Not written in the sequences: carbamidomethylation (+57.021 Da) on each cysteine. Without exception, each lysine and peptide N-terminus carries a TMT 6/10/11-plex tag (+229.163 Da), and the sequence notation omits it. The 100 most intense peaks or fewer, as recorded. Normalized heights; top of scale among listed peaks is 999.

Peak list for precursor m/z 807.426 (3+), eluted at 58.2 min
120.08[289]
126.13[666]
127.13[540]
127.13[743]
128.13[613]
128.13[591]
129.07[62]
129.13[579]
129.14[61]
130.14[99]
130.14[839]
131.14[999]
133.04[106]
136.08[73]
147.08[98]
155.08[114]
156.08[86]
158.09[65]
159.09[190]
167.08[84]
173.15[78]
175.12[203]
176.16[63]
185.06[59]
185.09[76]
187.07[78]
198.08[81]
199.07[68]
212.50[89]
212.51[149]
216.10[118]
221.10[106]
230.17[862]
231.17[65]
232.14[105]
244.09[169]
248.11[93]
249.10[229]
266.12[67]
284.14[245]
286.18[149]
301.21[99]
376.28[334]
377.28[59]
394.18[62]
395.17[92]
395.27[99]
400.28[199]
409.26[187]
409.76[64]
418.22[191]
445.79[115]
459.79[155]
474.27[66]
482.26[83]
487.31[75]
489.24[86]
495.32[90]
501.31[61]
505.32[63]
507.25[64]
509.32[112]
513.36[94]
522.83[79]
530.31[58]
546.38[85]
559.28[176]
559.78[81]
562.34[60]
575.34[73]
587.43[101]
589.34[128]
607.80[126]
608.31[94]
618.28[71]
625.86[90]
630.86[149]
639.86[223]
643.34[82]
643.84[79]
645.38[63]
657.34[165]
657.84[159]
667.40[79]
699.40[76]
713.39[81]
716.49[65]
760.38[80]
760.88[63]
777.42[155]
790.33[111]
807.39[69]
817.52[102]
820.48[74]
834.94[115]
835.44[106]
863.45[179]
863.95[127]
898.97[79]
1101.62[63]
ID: KTETVCTFQDGALVQHQ
Certainty: high
Also possible: -
Mods: only the fixed ones
Elemental formula: C99[13C]8H172N26[15N]2O33S
Monoisotopic mass: 2419.2571 Da
Share of listed intensity explained: 61%
Bonds covered: 13 of 16
Protein: Fatty acid-binding protein 5 (Fabp5, Q05816)
Taxon: Mus musculus
Peptide ends: one end was not made by the enzyme
Stretches of unproven order: T2-E3, L13-Q15
Explained peaks:
Imm-F	120.08
reporter ion	126.13
reporter ion	127.13
reporter ion	127.13
reporter ion	128.13
reporter ion	128.13
y1-H2O	129.07
reporter ion	129.13
reporter ion	129.14
reporter ion	130.14
reporter ion	130.14
reporter ion	131.14
Imm-C(cam)	133.04
y1	147.08
cleaved tag	230.17
cleaved tag isotope	231.17
internal DGA	244.09
y2-H2O	266.12
y2	284.14
y3-H2O	394.18
y3-NH3	395.17
b3^2	409.26
b3^2 isotope	409.76
b4^2	459.79
y9-H2O^2	489.24
b5^2	509.32
b1	587.43
b6^2	589.34
b7-H2O^2	630.86
b7^2	639.86
b8^2	713.39
b9^2	777.42
b3	817.52
b10^2	834.94
b10^2 isotope	835.44
b11^2	863.45
b11^2 isotope	863.95
b12^2	898.97

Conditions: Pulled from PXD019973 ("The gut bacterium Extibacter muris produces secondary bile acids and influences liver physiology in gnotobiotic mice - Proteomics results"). The sample originates from Mus musculus. The sample: material: liver. Digestion was done with trypsin. MS used: Q Exactive HF.